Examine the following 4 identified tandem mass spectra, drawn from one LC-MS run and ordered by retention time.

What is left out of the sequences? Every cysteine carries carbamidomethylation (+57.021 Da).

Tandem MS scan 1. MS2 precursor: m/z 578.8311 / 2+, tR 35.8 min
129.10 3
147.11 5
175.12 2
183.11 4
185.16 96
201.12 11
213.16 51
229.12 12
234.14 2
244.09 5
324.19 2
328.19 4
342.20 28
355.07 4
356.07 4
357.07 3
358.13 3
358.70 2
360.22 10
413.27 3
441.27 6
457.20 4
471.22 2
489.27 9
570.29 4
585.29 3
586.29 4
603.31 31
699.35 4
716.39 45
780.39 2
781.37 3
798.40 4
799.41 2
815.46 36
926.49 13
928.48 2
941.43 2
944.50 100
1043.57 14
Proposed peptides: {"IVEVINENVK": "near certain"}
Modified residues: none
Precursor mass error: -2.0 ppm
Precursor neutral mass: 1155.648 Da
Order not shown by the fragments: N8-V9
Fragment matches: y1-H2O 129.10, y1 147.11, a2 185.16, internal VE-CO 201.12, b2 213.16, internal VE 229.12, internal NE 244.09, b3-H2O 324.19, internal VEV 328.19, b3 342.20, internal NEN 358.13, y6++ 358.70, y3 360.22, a4 413.27, b4 441.27, internal NENV 457.20, internal INEN 471.22, y4 489.27, y5-NH3 586.29, y5 603.31, y6 716.39, y7 815.46, y8-H2O 926.49, y8 944.50, y9 1043.57

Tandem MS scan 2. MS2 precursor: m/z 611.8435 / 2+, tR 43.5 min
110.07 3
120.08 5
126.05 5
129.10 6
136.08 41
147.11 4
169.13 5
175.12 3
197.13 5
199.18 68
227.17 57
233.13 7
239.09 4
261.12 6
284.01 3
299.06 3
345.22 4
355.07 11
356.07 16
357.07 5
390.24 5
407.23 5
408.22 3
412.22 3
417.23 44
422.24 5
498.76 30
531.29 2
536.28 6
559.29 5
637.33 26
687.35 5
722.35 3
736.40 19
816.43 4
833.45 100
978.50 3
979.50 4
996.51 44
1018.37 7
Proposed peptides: {"LIYPVTNFQK": "near certain"}
Modified residues: none
Precursor mass error: -2.7 ppm
Precursor neutral mass: 1221.672 Da
Order not shown by the fragments: F8-Q9
Fragment matches: immonium F 120.08, y1-H2O 129.10, immonium Y 136.08, y1 147.11, internal PV-CO 169.13, internal PV 197.13, a2 199.18, b2 227.17, internal YP-CO 233.13, internal YP 261.12, b3 390.24, y7-H2O++ 408.22, internal PVTN 412.22, y7++ 417.23, y3 422.24, y8++ 498.76, y4 536.28, internal PVTNF 559.29, y5 637.33, internal PVTNFQ 687.35, y6 736.40, y7 833.45, y8-H2O 978.50, y8-H2O M+1 979.50, y8 996.51

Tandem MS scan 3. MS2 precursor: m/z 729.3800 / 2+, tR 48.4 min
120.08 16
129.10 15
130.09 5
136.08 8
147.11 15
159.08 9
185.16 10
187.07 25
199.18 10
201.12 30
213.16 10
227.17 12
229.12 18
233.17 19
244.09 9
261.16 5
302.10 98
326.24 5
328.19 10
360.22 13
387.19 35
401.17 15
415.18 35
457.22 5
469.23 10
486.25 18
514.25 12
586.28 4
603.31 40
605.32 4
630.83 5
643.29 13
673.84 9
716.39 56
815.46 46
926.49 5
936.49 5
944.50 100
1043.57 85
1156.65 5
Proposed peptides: {"GEDIVEVINENVK": "near certain"}
Modified residues: none
Precursor mass error: +3.1 ppm
Precursor neutral mass: 1456.745 Da
Order not shown by the fragments: G1-E2, N9-E10, N11-V12
Fragment matches: y1-H2O 129.10, y1-NH3 130.09, y1 147.11, a2 159.08, internal IV-CO 185.16, b2 187.07, internal DI-CO 201.12, internal IV 213.16, internal DI 229.12, internal NE 244.09, b3 302.10, internal DIV 328.19, y3 360.22, a4 387.19, b4 415.18, a5 486.25, b5 514.25, y5-NH3 586.28, y5 603.31, b6 643.29, y6 716.39, y7 815.46, y8-H2O 926.49, y8 944.50, y9 1043.57, y10 1156.65

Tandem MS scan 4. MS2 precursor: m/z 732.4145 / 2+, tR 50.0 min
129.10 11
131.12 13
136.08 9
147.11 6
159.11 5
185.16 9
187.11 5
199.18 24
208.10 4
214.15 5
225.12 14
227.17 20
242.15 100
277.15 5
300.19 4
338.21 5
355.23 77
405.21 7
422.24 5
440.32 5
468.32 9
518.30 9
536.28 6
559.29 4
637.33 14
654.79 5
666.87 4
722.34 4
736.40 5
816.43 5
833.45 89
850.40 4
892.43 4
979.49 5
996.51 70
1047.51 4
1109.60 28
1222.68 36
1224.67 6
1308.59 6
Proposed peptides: {"IQLIYPVTNFQK": "near certain"}
Modified residues: none
Precursor mass error: -2.7 ppm
Precursor neutral mass: 1462.814 Da
Order not shown by the fragments: I1-Q2, F10-Q11
Fragment matches: y1-H2O 129.10, immonium Y 136.08, y1 147.11, internal LI-CO 199.18, a2 214.15, b2-NH3 225.12, internal LI 227.17, b2 242.15, internal IY 277.15, b3-NH3 338.21, b3 355.23, y3-NH3 405.21, y3 422.24, a4 440.32, b4 468.32, internal QLIY 518.30, y4 536.28, internal PVTNF 559.29, y5 637.33, y11-H2O++ 666.87, y6 736.40, y7 833.45, y8-NH3 979.49, y8 996.51, y9 1109.60, y10 1222.68

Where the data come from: The sample was taken from Homo sapiens. MS2 fragmentation method: HCD.